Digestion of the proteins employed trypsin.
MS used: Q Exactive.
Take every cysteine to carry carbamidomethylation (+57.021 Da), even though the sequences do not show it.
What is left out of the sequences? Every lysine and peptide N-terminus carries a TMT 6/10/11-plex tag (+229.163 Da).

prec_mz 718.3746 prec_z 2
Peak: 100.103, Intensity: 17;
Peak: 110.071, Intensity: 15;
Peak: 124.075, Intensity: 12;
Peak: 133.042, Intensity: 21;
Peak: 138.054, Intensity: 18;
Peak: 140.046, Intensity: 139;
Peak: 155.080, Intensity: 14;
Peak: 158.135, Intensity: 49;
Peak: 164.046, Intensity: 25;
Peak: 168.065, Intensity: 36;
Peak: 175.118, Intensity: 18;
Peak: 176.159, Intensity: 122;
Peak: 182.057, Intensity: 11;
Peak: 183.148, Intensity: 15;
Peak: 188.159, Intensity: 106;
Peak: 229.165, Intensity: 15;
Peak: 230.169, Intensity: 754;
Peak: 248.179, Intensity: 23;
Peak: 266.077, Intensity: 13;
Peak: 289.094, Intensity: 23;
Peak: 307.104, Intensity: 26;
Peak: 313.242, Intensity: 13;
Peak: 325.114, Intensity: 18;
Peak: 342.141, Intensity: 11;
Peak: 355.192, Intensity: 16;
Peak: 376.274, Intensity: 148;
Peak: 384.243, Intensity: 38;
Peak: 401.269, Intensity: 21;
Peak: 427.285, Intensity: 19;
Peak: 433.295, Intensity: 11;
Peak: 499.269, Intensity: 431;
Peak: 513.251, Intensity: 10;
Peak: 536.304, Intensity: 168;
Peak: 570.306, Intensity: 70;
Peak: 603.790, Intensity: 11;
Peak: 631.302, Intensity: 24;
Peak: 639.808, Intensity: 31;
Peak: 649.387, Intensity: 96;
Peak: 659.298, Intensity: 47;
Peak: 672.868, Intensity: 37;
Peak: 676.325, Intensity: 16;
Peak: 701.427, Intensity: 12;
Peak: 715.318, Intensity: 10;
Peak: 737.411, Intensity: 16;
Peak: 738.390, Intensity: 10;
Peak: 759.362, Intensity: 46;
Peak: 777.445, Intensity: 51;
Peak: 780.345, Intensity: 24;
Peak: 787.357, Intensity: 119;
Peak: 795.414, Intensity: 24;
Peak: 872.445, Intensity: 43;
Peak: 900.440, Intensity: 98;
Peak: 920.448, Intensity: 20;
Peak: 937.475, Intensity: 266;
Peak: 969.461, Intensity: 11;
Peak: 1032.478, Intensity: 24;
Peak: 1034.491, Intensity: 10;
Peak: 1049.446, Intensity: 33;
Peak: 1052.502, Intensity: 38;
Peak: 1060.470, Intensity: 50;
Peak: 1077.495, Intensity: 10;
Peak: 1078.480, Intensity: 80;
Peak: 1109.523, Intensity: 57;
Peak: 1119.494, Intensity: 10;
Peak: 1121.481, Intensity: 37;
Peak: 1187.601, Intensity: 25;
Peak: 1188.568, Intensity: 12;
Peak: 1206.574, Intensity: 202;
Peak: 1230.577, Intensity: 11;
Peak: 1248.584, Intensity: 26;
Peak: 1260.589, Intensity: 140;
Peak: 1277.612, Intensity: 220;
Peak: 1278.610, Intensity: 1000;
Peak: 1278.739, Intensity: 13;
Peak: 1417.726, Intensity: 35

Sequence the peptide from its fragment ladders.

For the precursor at m/z 718.3746 in charge state 2+, the neutral mass is 1434.735 Da.

y ions read from the C-terminal end; the starting point is water plus a proton (19.018):
y1 376.274: +357.256 = K(+229.16)
y2 536.304: +160.030 = C(+57.02)
y3 649.387: +113.083 = L/I
y4 777.445: +128.058 = Q
y5 937.475: +160.030 = C(+57.02)
y6 1052.502: +115.027 = D
y7 1109.523: +57.021 = G
Subtract the last y ion from the whole peptide (MH+): 326.22 = P with the terminal +229.16

b series, N-terminal residue first, counted from a proton (1.007):
b2 384.243: +383.236 = a mass that would fit G + P, after taking off the terminal +229.16
b3 499.269: +115.026 = D
b4 659.298: +160.029 = C(+57.02)
b5 787.357: +128.059 = Q
b6 900.440: +113.083 = L/I
b7 1060.470: +160.030 = C(+57.02)
Subtracting water and the last b ion from MH+: 357.26 = K(+229.16)

The peptide matched here is PGDCQLCK; its mass is calculated as 1434.737 Da. The masses do not tell L from I, so that choice is not read from the ladders.

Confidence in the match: 99%
Interpreted peaks: 133.04 [immonium C(cam)]; 230.17 [cleaved tag]; 376.27 [y1]; 384.24 [b2]; 499.27 [b3]; 536.30 [y2]; 631.30 [a4]; 649.39 [y3]; 659.30 [b4]; 759.36 [a5]; 777.45 [y4]; 787.36 [b5]; 872.45 [a6]; 900.44 [b6]; 920.45 [y5-NH3]; 937.48 [y5]; 1032.48 [a7]; 1034.49 [y6-H2O]; 1052.50 [y6]; 1060.47 [b7]; 1109.52 [y7]